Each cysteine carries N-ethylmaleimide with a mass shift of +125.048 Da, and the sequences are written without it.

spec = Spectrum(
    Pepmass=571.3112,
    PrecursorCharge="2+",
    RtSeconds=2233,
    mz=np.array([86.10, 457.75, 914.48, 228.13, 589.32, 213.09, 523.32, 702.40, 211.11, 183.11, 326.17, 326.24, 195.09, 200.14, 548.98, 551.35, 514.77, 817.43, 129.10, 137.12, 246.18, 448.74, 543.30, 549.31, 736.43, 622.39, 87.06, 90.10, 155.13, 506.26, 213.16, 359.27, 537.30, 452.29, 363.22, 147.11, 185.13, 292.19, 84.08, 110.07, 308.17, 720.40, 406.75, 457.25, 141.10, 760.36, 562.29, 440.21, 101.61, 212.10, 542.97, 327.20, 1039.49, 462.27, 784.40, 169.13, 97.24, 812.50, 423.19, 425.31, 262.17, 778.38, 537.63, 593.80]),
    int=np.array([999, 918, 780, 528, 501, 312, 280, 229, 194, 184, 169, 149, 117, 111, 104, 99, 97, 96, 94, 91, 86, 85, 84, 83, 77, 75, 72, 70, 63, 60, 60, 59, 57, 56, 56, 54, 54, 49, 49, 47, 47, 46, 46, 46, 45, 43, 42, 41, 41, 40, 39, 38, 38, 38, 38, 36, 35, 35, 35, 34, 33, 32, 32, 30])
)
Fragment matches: 155.13 (y1+ +K(+8)), 292.19 (y2+ +H), 363.22 (y3+ +A), 589.32 (y5+ +PE), 702.40 (y6+ +I), 817.43 (y7+ +D), 914.48 (y8+ +P), 457.75 (y8++), 514.77 (y9++ +N), 228.13 (b2+ +IN), 440.21 (b4+ +PD), 137.12 (y1-H2O+), 448.74 (y8-H2O++), 506.26 (y9-NH3++), 211.11 (b2-NH3+), 423.19 (b4-NH3+), 200.14 (a2+), 212.10 (NP internal), 213.09 (PD internal), 326.17 (PDI internal), 86.10 (immonium L/I), 87.06 (immonium N), 110.07 (immonium H)
Top candidate: INPDIPEAHK(+8)
Confidence: secure
Chemical formula: C44[13C]6H80N12[15N]2O16
Calculated mass: 1140.6019 Da
Share of listed intensity explained: 67%
Cleavages seen: 8 of 9

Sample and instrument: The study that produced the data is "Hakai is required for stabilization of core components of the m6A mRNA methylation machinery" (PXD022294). Species sampled: Drosophila melanogaster. Digest: trypsin. Acquired on Q Exactive Plus with HCD.